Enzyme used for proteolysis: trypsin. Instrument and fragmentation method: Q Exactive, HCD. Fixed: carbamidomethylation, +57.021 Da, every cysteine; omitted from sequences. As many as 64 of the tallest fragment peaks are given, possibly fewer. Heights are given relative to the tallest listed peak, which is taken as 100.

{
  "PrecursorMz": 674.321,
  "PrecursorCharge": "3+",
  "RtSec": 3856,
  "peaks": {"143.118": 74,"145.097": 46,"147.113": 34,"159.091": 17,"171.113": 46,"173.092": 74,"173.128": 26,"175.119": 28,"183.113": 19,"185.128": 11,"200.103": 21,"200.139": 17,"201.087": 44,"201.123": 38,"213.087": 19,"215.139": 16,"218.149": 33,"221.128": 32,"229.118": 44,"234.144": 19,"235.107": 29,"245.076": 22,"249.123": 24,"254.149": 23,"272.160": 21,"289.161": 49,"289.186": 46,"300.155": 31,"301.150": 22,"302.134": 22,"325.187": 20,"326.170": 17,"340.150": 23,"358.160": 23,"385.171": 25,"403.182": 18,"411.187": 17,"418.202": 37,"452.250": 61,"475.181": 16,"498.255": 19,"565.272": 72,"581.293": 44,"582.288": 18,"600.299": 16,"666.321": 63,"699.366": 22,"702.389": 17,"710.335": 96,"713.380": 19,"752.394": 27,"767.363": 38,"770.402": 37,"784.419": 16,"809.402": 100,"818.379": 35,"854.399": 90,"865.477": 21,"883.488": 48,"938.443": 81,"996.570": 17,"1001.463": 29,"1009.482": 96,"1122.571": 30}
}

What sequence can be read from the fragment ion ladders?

The precursor sits at m/z 674.321 with charge 3+, so the neutral mass is 2019.941 Da.

We read the y series from the C-terminus, starting from water plus a proton (19.018):
y1 175.119: +156.101 = R
y ion 289.161: +114.042 = perhaps N, or G + G
y ion 418.202: +129.041 = E
y ion 565.272: +147.070 = F
y ion 666.321: +101.049 = T
y ion 767.363: +101.042 = T
y ion 854.399: +87.036 = S
y ion 1001.463: +147.064 = F
Subtract the last y ion from the whole peptide (MH+): 1019.49 = a gap, not read here

Here is the b series, read from the N-terminus and starting from a proton (1.007):
b2 173.092: +172.085 = a gap that may be A + T (this step gives no order)
b3 302.134: +129.042 = E
b4 403.182: +101.048 = T

Across the two ladders, b 403.182 to the complement of y 1001.463: 617.31 = a gap, not read here

Partial sequence: <172.085>ET<617.31>FSTTFE<114.042>R.

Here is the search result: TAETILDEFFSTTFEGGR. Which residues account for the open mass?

172.085 Da is TA, whose residues add up to 172.085.
617.31 Da is ILDEF, whose residues add up to 617.306.
114.042 Da is GG, whose residues add up to 114.043.
Peptide mass: 2019.943 Da (calculated).

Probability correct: 0.99
Fragment annotation:
m/z 175.119: y1
m/z 289.161: y3
m/z 418.202: y4
m/z 565.272: y5
m/z 666.321: y6
m/z 767.363: y7
m/z 854.399: y8
m/z 1001.463: y9
m/z 173.092: b2
m/z 302.134: b3
m/z 403.182: b4
m/z 385.171: b4-18
m/z 498.255: b5-18
m/z 145.097: a2
m/z 340.150: int. LDE-18
m/z 358.160: int. LDE